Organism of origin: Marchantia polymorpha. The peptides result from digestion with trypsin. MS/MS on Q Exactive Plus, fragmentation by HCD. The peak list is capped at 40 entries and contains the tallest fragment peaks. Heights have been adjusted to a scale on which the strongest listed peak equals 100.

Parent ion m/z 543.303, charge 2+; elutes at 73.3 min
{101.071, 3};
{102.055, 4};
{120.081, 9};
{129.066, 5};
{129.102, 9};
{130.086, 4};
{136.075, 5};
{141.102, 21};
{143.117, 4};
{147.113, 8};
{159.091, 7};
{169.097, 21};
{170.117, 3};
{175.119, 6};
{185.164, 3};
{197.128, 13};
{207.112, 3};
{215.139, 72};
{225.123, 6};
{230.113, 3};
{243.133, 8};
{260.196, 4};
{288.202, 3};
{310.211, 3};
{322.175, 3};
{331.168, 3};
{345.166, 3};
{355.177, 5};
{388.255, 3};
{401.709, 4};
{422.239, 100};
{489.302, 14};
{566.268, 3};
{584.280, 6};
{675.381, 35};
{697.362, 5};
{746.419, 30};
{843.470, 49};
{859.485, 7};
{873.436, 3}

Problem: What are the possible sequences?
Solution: EIPAWTQLK
Probability correct: 0.99

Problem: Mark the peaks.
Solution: imm(Q) (101.071), a1 (102.055), y1-H2O (129.102), y1-NH3 (130.086), int(PA-CO) (141.102), y1 (147.113), imm(W) (159.091), int(PA) (169.097), a2 (215.139), b2-H2O (225.123), int(TQ) (230.113), b2 (243.133), y2 (260.196), b3-H2O (322.175), int(PAW) (355.177), y3 (388.255), y7++ (422.239), y4 (489.302), int(PAWTQ) (584.280), y5 (675.381), int(PAWTQL) (697.362), y6 (746.419), y7 (843.470)

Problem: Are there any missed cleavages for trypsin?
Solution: No, none.